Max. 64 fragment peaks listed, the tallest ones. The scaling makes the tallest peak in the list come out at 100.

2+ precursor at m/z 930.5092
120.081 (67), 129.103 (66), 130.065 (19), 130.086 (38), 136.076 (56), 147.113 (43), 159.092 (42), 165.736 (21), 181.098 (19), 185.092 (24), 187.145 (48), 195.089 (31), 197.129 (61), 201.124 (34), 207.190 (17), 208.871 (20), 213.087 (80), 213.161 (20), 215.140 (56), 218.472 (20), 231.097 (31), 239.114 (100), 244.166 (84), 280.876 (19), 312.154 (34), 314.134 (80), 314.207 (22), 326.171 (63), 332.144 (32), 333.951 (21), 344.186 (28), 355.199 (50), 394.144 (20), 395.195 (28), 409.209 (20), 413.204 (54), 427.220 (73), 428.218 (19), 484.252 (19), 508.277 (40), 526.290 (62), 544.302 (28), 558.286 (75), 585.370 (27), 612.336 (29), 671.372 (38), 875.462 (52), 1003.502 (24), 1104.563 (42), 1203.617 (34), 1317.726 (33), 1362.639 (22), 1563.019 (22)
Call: LTETVIVTQGFIGQEPK [very strong, 99%]
Chemical formula: C84H138N20O27; Intensity explained: 62%; Bonds covered: 10 of 16; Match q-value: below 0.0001; Protein: Aspartokinase (lysC, B4EYR9); Residues: 182-198; Species: Proteus mirabilis; Order not fixed by the main ion series: L1-T2, T4-V5, T8-Q9, G10-F11, G13-E15
Fragment assignments: 120.081 -> Imm-F | 129.103 -> y1-H2O | 130.086 -> y1-NH3 | 147.113 -> y1 | 187.145 -> a2 | 197.129 -> b2-H2O | 201.124 -> TV internal | 213.087 -> TE-H2O internal | 213.161 -> VI internal | 215.140 -> b2 | 231.097 -> TE internal | 244.166 -> y2 | 314.134 -> TET-H2O internal | 314.207 -> TVI internal | 326.171 -> b3-H2O | 332.144 -> TET internal | 344.186 -> b3 | 355.199 -> y3-H2O | 427.220 -> b4-H2O | 526.290 -> b5-H2O | 544.302 -> b5 | 558.286 -> y5 | 671.372 -> y6 | 875.462 -> y8 | 1104.563 -> y10 | 1203.617 -> y11

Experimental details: Species listed for the study: Candida albicans and Proteus mirabilis HI4320. The sample: strain: HI4320; medium: KBM cell culture medium; treatment: none (unconditioned medium); time: 5 h. Proteins were proteolysed with trypsin. Measured on Q Exactive HF.